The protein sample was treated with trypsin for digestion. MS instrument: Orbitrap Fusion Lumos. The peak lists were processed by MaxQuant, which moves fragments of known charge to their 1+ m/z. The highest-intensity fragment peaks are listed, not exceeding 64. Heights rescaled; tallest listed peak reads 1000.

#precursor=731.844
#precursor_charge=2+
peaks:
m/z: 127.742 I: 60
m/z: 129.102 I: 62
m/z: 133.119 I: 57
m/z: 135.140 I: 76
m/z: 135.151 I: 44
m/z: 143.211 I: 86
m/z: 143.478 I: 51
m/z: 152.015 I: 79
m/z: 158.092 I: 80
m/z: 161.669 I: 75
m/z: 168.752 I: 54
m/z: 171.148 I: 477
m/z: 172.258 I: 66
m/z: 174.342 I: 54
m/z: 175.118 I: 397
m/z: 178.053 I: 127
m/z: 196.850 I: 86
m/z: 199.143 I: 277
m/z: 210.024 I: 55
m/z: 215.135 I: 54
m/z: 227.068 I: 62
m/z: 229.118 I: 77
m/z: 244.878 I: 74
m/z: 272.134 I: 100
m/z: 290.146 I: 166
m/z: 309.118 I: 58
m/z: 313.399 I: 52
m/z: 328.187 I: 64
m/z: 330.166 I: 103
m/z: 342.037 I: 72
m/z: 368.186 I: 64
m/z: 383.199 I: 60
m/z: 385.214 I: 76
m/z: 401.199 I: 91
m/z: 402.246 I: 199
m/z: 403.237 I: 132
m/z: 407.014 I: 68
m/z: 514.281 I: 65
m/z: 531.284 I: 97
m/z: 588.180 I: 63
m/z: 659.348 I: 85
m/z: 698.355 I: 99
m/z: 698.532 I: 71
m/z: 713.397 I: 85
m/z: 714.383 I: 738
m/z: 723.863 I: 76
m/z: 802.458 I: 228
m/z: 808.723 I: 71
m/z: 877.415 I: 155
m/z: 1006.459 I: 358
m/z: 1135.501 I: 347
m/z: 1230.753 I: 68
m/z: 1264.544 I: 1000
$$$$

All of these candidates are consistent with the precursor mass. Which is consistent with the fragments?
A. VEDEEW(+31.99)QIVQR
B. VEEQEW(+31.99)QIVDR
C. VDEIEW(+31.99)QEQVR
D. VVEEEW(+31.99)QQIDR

(D)

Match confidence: 90%
Fragment assignments:
m/z 1264.54: y9
m/z 171.15: a2
m/z 175.12: y1
m/z 1006.46: y7
m/z 1135.50: y8
m/z 199.14: b2
m/z 290.15: y2
m/z 877.42: y6
m/z 272.13: y2-H2O
m/z 531.28: y4
m/z 659.35: y5
m/z 158.09: y1-NH3
m/z 229.12: int. VE
m/z 328.19: b3